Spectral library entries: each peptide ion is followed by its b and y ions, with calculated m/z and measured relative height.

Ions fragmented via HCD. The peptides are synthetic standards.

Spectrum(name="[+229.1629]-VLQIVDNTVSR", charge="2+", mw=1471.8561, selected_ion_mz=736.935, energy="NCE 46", peak_list={175.119: (550, "y1"), 262.151: (150, "y2"), 329.239: (860, "b1"), 361.219: (90, "y3"), 442.323: (520, "b2"), 462.267: (90, "y4"), 570.381: (1000, "b3"), 576.310: (650, "y5"), 683.465: (350, "b4"), 691.337: (60, "y6"), 782.534: (60, "b5"), 790.405: (50, "y7"), 897.561: (180, "b6"), 903.489: (40, "y8"), 1011.604: (30, "b7"), 1031.548: (30, "y9"), 1144.632: (50, "y10")})

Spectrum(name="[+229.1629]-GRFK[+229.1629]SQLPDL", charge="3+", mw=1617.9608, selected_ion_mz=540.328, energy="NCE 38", peak_list={132.102: (107, "y1"), 222.150: (71, "b2 2+"), 247.129: (107, "y2"), 344.182: (1000, "y3"), 443.293: (36, "b2"), 457.266: (71, "y4"), 474.313: (36, "b4 2+"), 517.829: (214, "b5 2+"), 581.858: (714, "b6 2+"), 590.361: (36, "b3"), 638.401: (321, "b7 2+"), 744.440: (179, "b9 2+")})

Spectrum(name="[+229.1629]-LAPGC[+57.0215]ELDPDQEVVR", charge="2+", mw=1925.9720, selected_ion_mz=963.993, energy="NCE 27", peak_list={175.119: (80, "y1"), 274.187: (10, "y2"), 343.254: (310, "b1"), 373.256: (50, "y3"), 414.291: (680, "b2"), 502.298: (10, "y4"), 568.366: (10, "b4"), 630.357: (310, "y5"), 728.396: (20, "b5"), 757.351: (60, "y13 2+"), 792.870: (70, "y14 2+"), 842.437: (1000, "y7"), 857.439: (40, "b6"), 957.464: (30, "y8"), 970.523: (30, "b7"), 1070.548: (30, "y9"), 1085.550: (580, "b8"), 1297.630: (90, "b10"), 1513.695: (140, "y13"), 1584.732: (40, "y14")})

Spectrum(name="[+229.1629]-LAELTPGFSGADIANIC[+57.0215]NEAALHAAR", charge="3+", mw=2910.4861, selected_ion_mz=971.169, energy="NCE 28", peak_list={317.193: (160, "y3"), 454.252: (240, "y4"), 543.334: (40, "b3"), 567.336: (160, "y5"), 613.309: (80, "y11 2+"), 638.373: (40, "y6"), 656.418: (160, "b4"), 670.330: (80, "y12 2+"), 705.849: (120, "y13 2+"), 709.410: (160, "y7"), 757.466: (1000, "b5"), 762.391: (80, "y14 2+"), 838.453: (80, "y8"), 911.540: (80, "b7"), 952.496: (200, "y9"), 1058.608: (200, "b8"), 1078.021: (80, "y21 2+"), 1112.527: (440, "y10"), 1145.640: (80, "b9"), 1225.611: (120, "y11"), 1273.699: (40, "b11"), 1333.676: (40, "b24 2+"), 1339.654: (240, "y12"), 1388.726: (200, "b12"), 1410.691: (200, "y13")})

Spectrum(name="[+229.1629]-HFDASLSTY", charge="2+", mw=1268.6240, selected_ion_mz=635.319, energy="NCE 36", peak_list={182.081: (370, "y1"), 283.129: (240, "y2"), 350.684: (430, "b4 2+"), 367.229: (360, "b1"), 394.200: (330, "b5 2+"), 494.258: (30, "b7 2+"), 514.298: (150, "b2"), 629.324: (720, "b3"), 700.362: (470, "b4"), 787.394: (1000, "b5"), 900.478: (200, "b6"), 987.510: (80, "b7")})

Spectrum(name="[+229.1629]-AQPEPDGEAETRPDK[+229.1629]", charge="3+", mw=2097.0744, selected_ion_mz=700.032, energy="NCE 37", peak_list={294.681: (59, "y3 2+"), 301.207: (471, "b1"), 376.276: (412, "y1"), 423.256: (647, "y5 2+"), 429.266: (941, "b2"), 523.296: (353, "y7 2+"), 588.355: (529, "y3"), 616.328: (1000, "y9 2+"), 655.361: (471, "b4"), 722.367: (529, "y11 2+"), 755.870: (59, "b12 2+"), 786.889: (59, "y12 2+"), 835.415: (588, "y13 2+"), 861.910: (177, "b14 2+"), 867.441: (353, "b6"), 1053.505: (118, "b8"), 1253.585: (118, "b10"), 1443.728: (118, "y11")})

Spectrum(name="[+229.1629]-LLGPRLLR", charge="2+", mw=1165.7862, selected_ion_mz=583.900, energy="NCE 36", peak_list={175.119: (1000, "y1"), 288.203: (80, "y2"), 343.254: (580, "b1"), 356.235: (20, "y6 2+"), 383.760: (210, "b5 2+"), 401.287: (90, "y3"), 412.777: (80, "y7 2+"), 440.303: (80, "b6 2+"), 456.338: (330, "b2"), 496.845: (170, "b7 2+"), 513.360: (220, "b3"), 654.441: (60, "y5"), 711.462: (210, "y6"), 766.514: (80, "b5"), 824.547: (250, "y7"), 879.598: (70, "b6"), 992.682: (650, "b7")})

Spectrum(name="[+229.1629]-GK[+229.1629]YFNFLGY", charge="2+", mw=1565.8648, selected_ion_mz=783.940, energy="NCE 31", peak_list={182.081: (20, "y1"), 239.103: (30, "y2"), 352.187: (10, "y3"), 477.794: (70, "b4 2+"), 534.816: (460, "b5 2+"), 608.350: (1000, "b6 2+"), 644.450: (20, "b2"), 664.892: (830, "b7 2+"), 693.403: (450, "b8 2+"), 807.513: (30, "b3"), 954.581: (30, "b4"), 1068.624: (80, "b5"), 1215.693: (50, "b6"), 1328.777: (10, "b7")})

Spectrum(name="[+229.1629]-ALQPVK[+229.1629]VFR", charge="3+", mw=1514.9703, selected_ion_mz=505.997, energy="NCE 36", peak_list={175.119: (940, "y1"), 301.207: (410, "b1"), 322.187: (100, "y2"), 389.760: (40, "y4 2+"), 414.291: (540, "b2"), 421.256: (90, "y3"), 439.295: (20, "y5 2+"), 487.821: (450, "y6 2+"), 542.350: (920, "b3"), 548.368: (1000, "b6 2+"), 551.850: (190, "y7 2+"), 597.902: (640, "b7 2+"), 608.392: (390, "y8 2+"), 639.403: (10, "b4"), 671.437: (610, "b8 2+"), 738.471: (80, "b5"), 778.514: (100, "y4"), 877.582: (50, "y5"), 974.635: (480, "y6"), 1102.693: (60, "y7"), 1215.777: (20, "y8")})

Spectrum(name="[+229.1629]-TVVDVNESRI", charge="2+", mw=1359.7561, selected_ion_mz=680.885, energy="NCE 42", peak_list={132.102: (10, "y1"), 288.203: (50, "y2"), 331.218: (420, "b1"), 375.235: (430, "y3"), 430.286: (350, "b2"), 504.278: (30, "y4"), 529.355: (190, "b3"), 615.338: (120, "b9 2+"), 618.321: (50, "y5"), 644.382: (1000, "b4"), 717.389: (510, "y6"), 743.450: (220, "b5"), 832.416: (80, "y7"), 857.493: (180, "b6"), 931.484: (90, "y8"), 986.536: (80, "b7"), 1030.553: (80, "y9")})

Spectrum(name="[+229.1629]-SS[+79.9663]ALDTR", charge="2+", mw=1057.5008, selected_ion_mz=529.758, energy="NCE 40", peak_list={175.119: (220, "y1"), 276.167: (1000, "y2"), 317.202: (50, "b1"), 391.194: (10, "y3"), 484.201: (20, "b2"), 555.238: (10, "b3"), 575.315: (30, "y5"), 783.349: (50, "b5")})

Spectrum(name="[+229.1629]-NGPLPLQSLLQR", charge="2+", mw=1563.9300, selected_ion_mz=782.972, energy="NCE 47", peak_list={175.119: (930, "y1"), 303.178: (210, "y2"), 416.262: (170, "y3"), 529.346: (140, "y4"), 616.378: (190, "y5"), 744.436: (130, "y6"), 821.508: (30, "b6"), 857.520: (80, "y7"), 954.573: (360, "y8"), 1067.657: (30, "y9"), 1164.710: (50, "y10"), 1221.731: (1000, "y11")})

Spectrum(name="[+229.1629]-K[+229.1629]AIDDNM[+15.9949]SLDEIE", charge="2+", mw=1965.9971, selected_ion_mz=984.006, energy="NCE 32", peak_list={148.060: (51, "y1"), 261.145: (102, "y2"), 558.327: (163, "b6 2+"), 587.428: (122, "b1"), 631.844: (214, "b7 2+"), 658.465: (61, "b2"), 675.360: (398, "b8 2+"), 731.902: (184, "b9 2+"), 771.549: (92, "b3"), 789.416: (1000, "b10 2+"), 853.937: (877, "b11 2+"), 886.576: (153, "b4"), 910.479: (143, "b12 2+"), 1001.603: (163, "b5"), 1115.646: (71, "b6"), 1262.682: (31, "b7"), 1349.714: (10, "b8"), 1462.798: (10, "b9")})

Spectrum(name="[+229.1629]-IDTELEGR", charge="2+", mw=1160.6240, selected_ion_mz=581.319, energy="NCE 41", peak_list={175.119: (330, "y1"), 232.140: (760, "y2"), 343.254: (150, "b1"), 361.183: (70, "y3"), 458.281: (440, "b2"), 474.267: (230, "y4"), 559.329: (250, "b3"), 603.310: (60, "y5"), 688.371: (1000, "b4"), 704.357: (790, "y6"), 801.456: (300, "b5"), 819.384: (290, "y7"), 930.498: (250, "b6")})